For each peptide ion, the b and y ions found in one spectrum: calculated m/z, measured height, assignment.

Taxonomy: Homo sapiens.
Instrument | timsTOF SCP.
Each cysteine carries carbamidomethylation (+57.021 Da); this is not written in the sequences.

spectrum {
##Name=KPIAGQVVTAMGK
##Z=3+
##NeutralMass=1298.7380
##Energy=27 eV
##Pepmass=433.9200
* 406.212	7881 <y4>
* 507.260	5254 <y5>
* 595.356	7979 <b6>
* 606.328	8184 <y6>
* 694.425	6567 <b7>
* 705.396	10000 <y7>
}

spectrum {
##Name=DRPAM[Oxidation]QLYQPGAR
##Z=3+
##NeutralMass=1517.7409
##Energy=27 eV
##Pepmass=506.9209
* 272.135	6948 <b2>
* 400.230	10000 <y4>
* 440.225	4153 <b4>
* 528.289	7373 <y5>
* 540.269	5762 <y9++>
* 587.261	6270 <b5>
* 691.352	6187 <y6>
* 715.319	5762 <b6>
* 804.436	4575 <y7>
* 828.403	5000 <b7>
* 991.467	3306 <b8>
}

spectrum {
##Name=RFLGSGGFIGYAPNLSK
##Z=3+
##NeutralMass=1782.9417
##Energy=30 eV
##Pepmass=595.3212
* 304.177	1793 <b2>
* 347.229	1957 <y3>
* 481.769	7935 <y9++>
* 558.325	4348 <y5>
* 629.362	4512 <y6>
* 675.357	4836 <b7>
* 822.426	10000 <b8>
* 849.446	4131 <y8>
* 935.510	2554 <b9>
* 1109.599	489 <y10>
}

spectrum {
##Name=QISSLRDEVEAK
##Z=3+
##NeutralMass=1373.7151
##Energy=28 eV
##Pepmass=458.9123
* 242.150	3772 <b2>
* 329.182	10000 <b3>
* 347.193	7017 <y3>
* 446.261	7368 <y4>
* 523.777	9385 <y9++>
* 529.298	8071 <b5>
* 567.293	9912 <y10++>
* 614.812	5967 <b11++>
* 623.836	8599 <y11++>
* 690.330	7544 <y6>
}

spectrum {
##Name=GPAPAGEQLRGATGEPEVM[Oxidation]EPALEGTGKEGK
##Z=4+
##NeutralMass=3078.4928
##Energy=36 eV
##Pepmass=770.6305
* 338.685	10000 <y7++>
* 459.748	8057 <y9++>
* 518.293	3818 <y5>
* 543.793	6807 <y11++>
* 553.291	6250 <b12++>
* 608.314	6665 <y12++>
* 676.362	4583 <y7>
* 681.832	5000 <y13++>
* 696.847	5693 <b15++>
* 805.405	4028 <y8>
* 821.415	3125 <b9>
* 859.429	7432 <b18++>
* 989.526	2222 <y10>
* 1086.579	5693 <y11>
}

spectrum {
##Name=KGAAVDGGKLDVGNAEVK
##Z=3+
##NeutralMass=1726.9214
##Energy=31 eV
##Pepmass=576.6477
* 246.181	9775 <y2>
* 328.198	4775 <b4>
* 446.261	3359 <y4>
* 449.261	9404 <b10++>
* 506.775	6567 <b11++>
* 536.803	7612 <y10++>
* 542.293	5522 <b6>
* 560.304	7017 <y5>
* 593.825	10000 <y12++>
* 599.315	7983 <b7>
* 617.325	7017 <y6>
* 651.338	7837 <y13++>
* 656.336	9028 <b8>
* 700.873	5298 <y14++>
* 716.394	3433 <y7>
* 741.881	7686 <b16++>
* 784.431	5674 <b9>
* 791.415	8657 <b17++>
* 800.420	6343 <y17++>
* 831.421	5151 <y8>
* 1072.600	6494 <y10>
}

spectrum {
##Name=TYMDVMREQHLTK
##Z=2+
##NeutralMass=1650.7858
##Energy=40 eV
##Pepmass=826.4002
* 361.245	6548 <y3>
* 498.303	5132 <y4>
* 755.405	10000 <y6>
* 897.396	5928 <b7>
* 1154.497	6548 <b9>
}